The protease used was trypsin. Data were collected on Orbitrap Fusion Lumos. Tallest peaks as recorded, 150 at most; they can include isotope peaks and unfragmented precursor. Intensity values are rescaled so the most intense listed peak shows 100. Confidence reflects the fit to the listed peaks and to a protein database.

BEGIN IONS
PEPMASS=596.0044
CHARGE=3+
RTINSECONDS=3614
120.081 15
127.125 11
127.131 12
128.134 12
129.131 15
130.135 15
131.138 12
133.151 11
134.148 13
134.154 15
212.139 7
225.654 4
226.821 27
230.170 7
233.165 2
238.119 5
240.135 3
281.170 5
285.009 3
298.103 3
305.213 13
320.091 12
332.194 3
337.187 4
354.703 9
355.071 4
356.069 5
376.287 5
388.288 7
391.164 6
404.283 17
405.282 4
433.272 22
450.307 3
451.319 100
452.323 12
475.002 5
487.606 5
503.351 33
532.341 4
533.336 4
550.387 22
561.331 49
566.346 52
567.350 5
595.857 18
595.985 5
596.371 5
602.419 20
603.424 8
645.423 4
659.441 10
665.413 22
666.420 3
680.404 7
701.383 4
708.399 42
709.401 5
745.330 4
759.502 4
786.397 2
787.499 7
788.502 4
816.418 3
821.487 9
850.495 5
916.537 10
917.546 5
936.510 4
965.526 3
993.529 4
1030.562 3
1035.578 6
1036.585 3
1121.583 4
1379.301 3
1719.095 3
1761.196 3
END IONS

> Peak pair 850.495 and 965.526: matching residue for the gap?
A difference of 115.031 is observed; it matches asparagine (N) with deamidation, residue mass 115.027.

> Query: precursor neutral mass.
That works out to 1784.991 Da: (m/z − 1.00728) × 3.

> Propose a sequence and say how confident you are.
[TMTpro]-QQFLN[Deamidated]GQVDK[TMTpro]
Reliability: very strong, 99%

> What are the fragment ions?
| m/z | ion |
|---|---|
| 451.319 | y_1 |
| 566.346 | y_2 |
| 561.331 | b_2 |
| 708.399 | b_3 |
| 433.272 | b_1 |
| 665.413 | y_3 |
| 129.131 | reporter ion |
| 134.154 | reporter ion |
| 130.135 | reporter ion |
| 120.081 | immonium F |
| 305.213 | whole tag |
| 134.148 | reporter ion |
| 128.134 | reporter ion |
| 127.131 | reporter ion |
| 452.323 | y_1+i |
| 131.138 | reporter ion |
| 127.125 | reporter ion |
| 133.151 | reporter ion |
| 821.487 | b_4 |
| 680.404 | a_3 |
| 567.350 | y_2+i |
| 709.401 | b_3+i |
| 850.495 | y_5 |
| 936.510 | b_5 |
| 993.529 | b_6 |
| 1121.583 | b_7 |
| 533.336 | a_2 |
| 965.526 | y_6 |
| 666.420 | y_3+i |

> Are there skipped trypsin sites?
None present.

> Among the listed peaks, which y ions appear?
y1, y2, y3, y5 and y6.

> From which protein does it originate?
Lipopolysaccharide biosynthesis protein (rffA, Q6MLY2), residues 214 to 223.

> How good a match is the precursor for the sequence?
Theoretical m/z = 596.0045, thus error = -0.2 ppm.